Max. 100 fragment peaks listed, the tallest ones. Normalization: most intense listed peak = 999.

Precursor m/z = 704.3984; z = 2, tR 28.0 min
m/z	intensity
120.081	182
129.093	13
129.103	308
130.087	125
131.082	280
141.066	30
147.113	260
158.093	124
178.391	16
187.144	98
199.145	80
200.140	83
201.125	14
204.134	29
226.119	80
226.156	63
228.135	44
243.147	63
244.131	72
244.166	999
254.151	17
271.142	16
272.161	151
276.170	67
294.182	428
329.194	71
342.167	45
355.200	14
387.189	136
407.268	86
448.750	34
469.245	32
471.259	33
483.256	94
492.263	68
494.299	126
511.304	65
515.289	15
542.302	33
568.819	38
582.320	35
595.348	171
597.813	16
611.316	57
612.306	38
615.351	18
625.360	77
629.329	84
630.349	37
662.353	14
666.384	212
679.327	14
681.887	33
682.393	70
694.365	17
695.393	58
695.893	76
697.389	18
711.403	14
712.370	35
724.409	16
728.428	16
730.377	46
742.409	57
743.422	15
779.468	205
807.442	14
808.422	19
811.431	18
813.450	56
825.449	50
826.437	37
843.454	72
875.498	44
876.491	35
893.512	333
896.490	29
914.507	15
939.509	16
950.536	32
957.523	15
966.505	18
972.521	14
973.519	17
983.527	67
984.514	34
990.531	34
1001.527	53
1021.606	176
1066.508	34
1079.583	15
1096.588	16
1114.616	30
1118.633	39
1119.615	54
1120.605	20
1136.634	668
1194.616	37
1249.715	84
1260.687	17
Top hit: (+57.02)-TLDKNLATSLFK (75%); or something else (25%)
Peak identities: imm(F) at 120.081, y1-H2O at 129.103, y1-NH3 at 130.087, a1 at 131.082, y1 at 147.113, int. NL-CO at 200.140, int. SL at 201.125, int. NL at 228.135, int. KN at 243.147, int. DK at 244.131, a2 at 244.166, b2-H2O at 254.151, b2 at 272.161, y2-H2O at 276.170, y2 at 294.182, b3 at 387.189, y3 at 407.268, b8-H2O++ at 448.750, int. LDKN at 471.259, b9-H2O++ at 492.263, y4 at 494.299, y9++ at 511.304, b4 at 515.289, y10++ at 568.819, y5 at 595.348, b5-H2O at 611.316, b5-NH3 at 612.306, y11++ at 625.360, b5 at 629.329, y6 at 666.384, prec-H2O++ at 695.393, prec-NH3++ at 695.893, b6-H2O at 724.409, b6 at 742.409, y7 at 779.468, b7 at 813.450, y8-H2O at 875.498, y8-NH3 at 876.491, y8 at 893.512, b8-H2O at 896.490, b8 at 914.507, b9-H2O at 983.527, b9-NH3 at 984.514, b9 at 1001.527, y9 at 1021.606, b10 at 1114.616, y10-H2O at 1118.633, y10-NH3 at 1119.615, y10 at 1136.634, y11 at 1249.715

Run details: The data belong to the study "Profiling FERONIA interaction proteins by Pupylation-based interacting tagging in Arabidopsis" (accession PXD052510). Taxon: Arabidopsis thaliana. Recorded for this sample: strain: Col-0; extract: anti-FLAG immunoprecipitation of pupylated proteins. Proteolytic enzyme: trypsin. Measured on Orbitrap Fusion Lumos (HCD).